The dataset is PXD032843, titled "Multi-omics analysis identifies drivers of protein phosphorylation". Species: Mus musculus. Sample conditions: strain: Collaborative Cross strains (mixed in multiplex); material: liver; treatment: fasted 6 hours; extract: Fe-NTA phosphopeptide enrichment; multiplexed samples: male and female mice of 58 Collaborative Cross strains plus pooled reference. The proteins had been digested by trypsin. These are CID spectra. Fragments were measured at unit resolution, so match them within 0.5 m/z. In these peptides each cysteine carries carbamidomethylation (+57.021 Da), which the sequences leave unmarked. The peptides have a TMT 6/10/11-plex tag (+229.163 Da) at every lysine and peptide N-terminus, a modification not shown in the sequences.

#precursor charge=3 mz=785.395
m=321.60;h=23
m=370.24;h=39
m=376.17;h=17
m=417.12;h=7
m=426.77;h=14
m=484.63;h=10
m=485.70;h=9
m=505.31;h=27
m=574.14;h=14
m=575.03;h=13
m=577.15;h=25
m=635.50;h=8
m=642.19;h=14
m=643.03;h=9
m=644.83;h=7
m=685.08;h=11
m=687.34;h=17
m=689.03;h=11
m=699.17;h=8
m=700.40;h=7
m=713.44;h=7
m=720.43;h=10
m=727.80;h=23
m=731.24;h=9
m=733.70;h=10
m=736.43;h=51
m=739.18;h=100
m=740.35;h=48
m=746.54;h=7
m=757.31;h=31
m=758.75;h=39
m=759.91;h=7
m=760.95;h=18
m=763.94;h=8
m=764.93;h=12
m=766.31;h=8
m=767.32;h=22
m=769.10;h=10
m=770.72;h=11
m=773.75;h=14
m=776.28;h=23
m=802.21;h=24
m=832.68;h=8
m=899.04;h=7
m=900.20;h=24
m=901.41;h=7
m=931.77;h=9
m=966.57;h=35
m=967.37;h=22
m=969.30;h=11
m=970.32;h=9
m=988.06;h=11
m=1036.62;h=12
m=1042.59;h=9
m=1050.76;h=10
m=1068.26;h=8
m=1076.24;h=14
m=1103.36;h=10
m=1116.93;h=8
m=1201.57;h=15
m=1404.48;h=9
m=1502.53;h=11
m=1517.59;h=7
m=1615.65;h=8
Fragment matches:
- y1 +K, 376.17
- y2 +E, 505.31
- y3 +H, 642.19
- y3(2+), 321.60
- y4 +P, 739.18
- y4(2+), 370.24
- y5(2+) +L, 426.77
- y8(2+) +SVD, 577.15
- y11(2+) +SVD, 727.80
- b5, 900.20
- b8 +SVD, 1201.57
- b9(2+) +S, 644.83
- b11 +VD, 1502.53
- b12 +L, 1615.65
- b4-18, 769.10
- b5-98, 802.21
- b6-18, 969.30
- b7-18, 1068.26
- b8-98, 1103.36
- b11-98, 1404.48
- b12-98, 1517.59
- y4 isotope, 740.35
Interpretation: S(ph)FENISVDSVDLPHEK [secure]
Modifications: phosphorylation on S1
Chemical formula: C95[13C]8H163N22[15N]2O36P
Matched intensity: 45%
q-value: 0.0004
From protein: Rho GTPase-activating protein 29 (Arhgap29, Q8CGF1)
Precursor neutral mass: 2353.163 Da
Stretches of unproven order: S1-I5, S6-D8, V10-D11